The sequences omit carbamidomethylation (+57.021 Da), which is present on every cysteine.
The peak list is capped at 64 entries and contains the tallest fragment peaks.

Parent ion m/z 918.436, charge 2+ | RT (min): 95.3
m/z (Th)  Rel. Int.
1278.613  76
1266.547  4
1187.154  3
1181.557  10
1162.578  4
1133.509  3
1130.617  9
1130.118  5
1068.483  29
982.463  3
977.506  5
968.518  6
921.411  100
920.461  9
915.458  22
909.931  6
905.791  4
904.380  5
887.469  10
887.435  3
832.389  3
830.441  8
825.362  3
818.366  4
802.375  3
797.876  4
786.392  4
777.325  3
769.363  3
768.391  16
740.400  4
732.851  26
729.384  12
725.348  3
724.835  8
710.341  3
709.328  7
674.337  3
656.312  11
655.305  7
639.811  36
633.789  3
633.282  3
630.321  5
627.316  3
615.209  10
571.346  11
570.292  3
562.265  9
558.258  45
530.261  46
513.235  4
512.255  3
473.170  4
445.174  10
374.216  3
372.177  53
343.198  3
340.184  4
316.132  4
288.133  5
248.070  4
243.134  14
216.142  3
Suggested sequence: LEEWPLFPDFDNWK
Conf.: 99%
PTMs: none | Elemental formula: C90H118N18O24 | Bonds covered: 8 of 13 | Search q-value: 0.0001 | Precursor neutral mass: 1834.857 Da | Residues the ladder does not order: L1-E2, P8-D9, D11-K14
Interpreted peaks: [(562.265, "y(4)"), (709.328, "y(5)"), (921.411, "y(7)"), (1068.483, "y(8)"), (1181.557, "y(9)"), (1278.613, "y(10)"), (639.811, "y(10)²⁺"), (732.851, "y(11)²⁺"), (243.134, "b(2)"), (372.177, "b(3)"), (558.258, "b(4)"), (655.305, "b(5)"), (768.391, "b(6)"), (915.458, "b(7)"), (904.380, "y(7)-NH3"), (530.261, "a(4)"), (627.316, "a(5)"), (740.400, "a(6)"), (887.469, "a(7)"), (909.931, "parent-NH3²⁺"), (288.133, "internal-EW-CO"), (316.132, "internal-EW"), (445.174, "internal-EEW"), (570.292, "internal-PLFPD")]

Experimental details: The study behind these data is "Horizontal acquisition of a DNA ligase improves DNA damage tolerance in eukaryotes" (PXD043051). Organism: Adineta vaga. Conditions of this sample: material: whole animal soluble protein extract. The digesting enzyme was trypsin. These spectra were measured on timsTOF Pro.